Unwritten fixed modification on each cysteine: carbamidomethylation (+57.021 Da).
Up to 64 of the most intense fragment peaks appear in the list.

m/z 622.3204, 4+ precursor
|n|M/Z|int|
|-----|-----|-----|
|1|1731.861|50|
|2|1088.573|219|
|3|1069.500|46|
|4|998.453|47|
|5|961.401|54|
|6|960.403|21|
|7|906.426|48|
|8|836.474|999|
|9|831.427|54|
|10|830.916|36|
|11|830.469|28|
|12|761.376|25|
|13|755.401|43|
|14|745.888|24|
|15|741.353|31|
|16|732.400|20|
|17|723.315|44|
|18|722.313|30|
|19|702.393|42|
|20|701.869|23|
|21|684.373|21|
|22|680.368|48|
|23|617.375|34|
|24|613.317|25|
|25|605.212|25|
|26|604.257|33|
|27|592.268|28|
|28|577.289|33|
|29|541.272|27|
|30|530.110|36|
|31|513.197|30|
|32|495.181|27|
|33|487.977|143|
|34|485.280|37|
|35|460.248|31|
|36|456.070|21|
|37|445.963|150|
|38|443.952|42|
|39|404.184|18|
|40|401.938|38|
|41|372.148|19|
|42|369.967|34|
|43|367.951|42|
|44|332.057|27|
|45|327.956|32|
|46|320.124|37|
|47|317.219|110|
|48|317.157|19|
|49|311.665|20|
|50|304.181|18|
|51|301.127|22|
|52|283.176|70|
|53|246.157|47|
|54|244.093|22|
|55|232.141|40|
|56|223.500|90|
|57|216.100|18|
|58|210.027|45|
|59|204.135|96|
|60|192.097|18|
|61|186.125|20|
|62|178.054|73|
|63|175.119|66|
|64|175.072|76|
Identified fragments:
204.135: y2 +GK
317.219: y3 +L
830.469: y8
701.869: y13++
830.916: y16++ +GNS
1731.861: y17 +A
684.373: b6
755.401: b7 +A
186.125: y2-H2O
577.289: b12-H2O++
Candidate sequences:
- LKDQQAAAGNSSQDNKQANTVLGK [0.90]
PTMs: none
Monoisotopic mass: 2485.2521 Da
Error: +0.2 ppm
Backbone bonds with an ion: 7 of 23
Protein: Deadenylation-dependent mRNA-decapping factor PAT1 (PAT1, P25644)
Protein positions: 371-394
Taxon: Saccharomyces cerevisiae

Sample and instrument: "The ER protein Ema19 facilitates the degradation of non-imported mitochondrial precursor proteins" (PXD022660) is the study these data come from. The study covers Chlamydomonas reinhardtii and Saccharomyces cerevisiae. Sample conditions: material: cell lysate; medium: full medium with 2% glucose; extract: GFP-Trap co-immunoprecipitation, on-bead tryptic digest. Peptides were generated by digestion with trypsin. Instrument = Q Exactive HF. Fragment m/z values are singly charged equivalents where a charge could be assigned, and as recorded otherwise.